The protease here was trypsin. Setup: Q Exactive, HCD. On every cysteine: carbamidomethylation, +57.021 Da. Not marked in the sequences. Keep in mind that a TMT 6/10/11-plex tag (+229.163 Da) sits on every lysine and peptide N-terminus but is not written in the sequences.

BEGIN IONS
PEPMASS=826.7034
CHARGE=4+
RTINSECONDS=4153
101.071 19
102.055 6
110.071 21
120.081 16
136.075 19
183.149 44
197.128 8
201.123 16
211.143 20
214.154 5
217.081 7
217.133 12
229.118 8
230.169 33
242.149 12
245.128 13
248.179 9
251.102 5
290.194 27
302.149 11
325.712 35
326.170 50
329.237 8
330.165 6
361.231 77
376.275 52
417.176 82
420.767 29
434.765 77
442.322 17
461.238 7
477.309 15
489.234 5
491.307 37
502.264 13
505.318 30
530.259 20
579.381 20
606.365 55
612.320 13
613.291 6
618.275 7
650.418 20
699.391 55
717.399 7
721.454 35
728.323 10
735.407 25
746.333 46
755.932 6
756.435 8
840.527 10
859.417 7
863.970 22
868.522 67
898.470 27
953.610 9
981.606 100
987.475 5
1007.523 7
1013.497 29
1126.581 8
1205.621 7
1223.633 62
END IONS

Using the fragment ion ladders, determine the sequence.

The precursor has m/z 826.7034 and charge 4+, which gives a neutral mass of 3302.784 Da.

y ladder from the C-terminus, baseline water + proton = 19.018:
y1 376.275: +357.257 = K(+229.16)
y2 505.318: +129.043 = E
y3 606.365: +101.047 = T
y4 735.407: +129.042 = E
y5 898.470: +163.063 = Y
y6 1013.497: +115.027 = D
y7 1126.581: +113.084 = L/I
y8 1223.633: +97.052 = P
What remains between the final y ion and the whole peptide (MH+)? 2080.16 = a gap (residues unknown)

The b-ion series, read from the N-terminus, with a start of 1.007 (one proton):
b1 329.237: +328.230 = V with the terminal +229.16
b2 442.322: +113.085 = L/I
b3 579.381: +137.059 = H
b4 650.418: +71.037 = A
b5 721.454: +71.036 = A
b6 868.522: +147.068 = F
b7 981.606: +113.084 = L/I

The complement of y 1223.633 lies 1099.56 from b 981.606: a gap (residues unknown)

These steps get as far as VLHAAFL[1099.56 Da]PLDYETEK, leaving the gaps open. Any L could be I.

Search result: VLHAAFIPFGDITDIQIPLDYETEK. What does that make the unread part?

PFGDITDIQI accounts for the 1099.56 gap (calc. 1099.555).
Total: 3302.784 Da calculated, 3302.784 Da from the precursor.

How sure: almost certain, 99%
Assigned peaks: y1 +K at 376.275 | y2 +E at 505.318 | y3 +T at 606.365 | y4 +E at 735.407 | y5 +Y at 898.470 | y6 +D at 1013.497 | y7 +L at 1126.581 | y8 +P at 1223.633 | y8²⁺ at 612.320 | b1 +V at 329.237 | b2 +L at 442.322 | b3 +H at 579.381 | b3²⁺ at 290.194 | b4 +A at 650.418 | b4²⁺ at 325.712 | b5 +A at 721.454 | b5²⁺ at 361.231 | b6 +F at 868.522 | b6²⁺ at 434.765 | b7 +I at 981.606 | b7²⁺ at 491.307 | b11²⁺ at 699.391 | b12²⁺ +I at 755.932 | b14²⁺ +TD at 863.970 | y4-H2O at 717.399 | y8-H2O at 1205.621 | a6 at 840.527 | a7 at 953.610 | int(IP-CO) at 183.149 | int(DI-CO) at 201.123 | int(IP) at 211.143 | int(IQ-CO) at 214.154 | int(TD) at 217.081 | int(PF-CO) at 217.133 | int(DI) at 229.118 | int(IQ) at 242.149 | int(PF) at 245.128 | int(PFG) at 302.149 | int(PLD) at 326.170 | int(DIT) at 330.165 | int(PFGD) at 417.176 | int(PLDY) at 489.234 | int(PFGDI) at 530.259 | int(PLDYE) at 618.275 | imm. Q at 101.071 | imm. E at 102.055 | imm. H at 110.071 | imm. F at 120.081 | imm. Y at 136.075 | cleaved tag at 230.169 | b12²⁺+i at 756.435